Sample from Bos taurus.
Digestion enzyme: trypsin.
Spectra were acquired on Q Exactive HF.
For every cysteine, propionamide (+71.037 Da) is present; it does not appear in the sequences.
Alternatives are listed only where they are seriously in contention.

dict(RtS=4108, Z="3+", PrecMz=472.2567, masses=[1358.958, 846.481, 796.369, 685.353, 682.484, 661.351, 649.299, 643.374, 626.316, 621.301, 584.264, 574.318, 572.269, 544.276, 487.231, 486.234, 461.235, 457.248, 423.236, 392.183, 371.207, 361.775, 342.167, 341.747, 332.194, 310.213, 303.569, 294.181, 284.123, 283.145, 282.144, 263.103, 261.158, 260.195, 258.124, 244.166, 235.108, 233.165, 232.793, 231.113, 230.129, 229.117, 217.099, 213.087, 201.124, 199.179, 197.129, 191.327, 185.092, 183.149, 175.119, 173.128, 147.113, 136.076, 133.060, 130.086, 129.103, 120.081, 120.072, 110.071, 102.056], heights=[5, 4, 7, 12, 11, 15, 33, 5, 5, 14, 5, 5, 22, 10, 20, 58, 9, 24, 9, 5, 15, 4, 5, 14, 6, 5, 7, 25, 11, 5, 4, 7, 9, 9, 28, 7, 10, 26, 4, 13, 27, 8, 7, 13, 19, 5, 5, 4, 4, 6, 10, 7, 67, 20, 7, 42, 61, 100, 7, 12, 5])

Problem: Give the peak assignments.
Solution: immonium E = 102.056; immonium F = 120.081; y1-H2O+ = 129.103; y1-NH3+ = 130.086; y1+ = 147.113; a2+ = 233.165; b2+ = 261.158; int. PDA = 284.123; y3+ = 332.194; y4+ = 461.235; b5+ = 544.276; y5+ = 574.318; y6+ = 661.351

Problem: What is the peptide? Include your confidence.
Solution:
1) LFPDAPLSLEANK, 99%

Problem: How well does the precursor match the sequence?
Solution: The computed m/z is 472.2574; the error is therefore -1.5 ppm.

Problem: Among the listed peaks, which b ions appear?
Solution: b2 and b5.

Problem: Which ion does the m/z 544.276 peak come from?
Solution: m/z 544.276 is assigned as b5+, that is, the first 5 residues (LFPDA), charge 1+.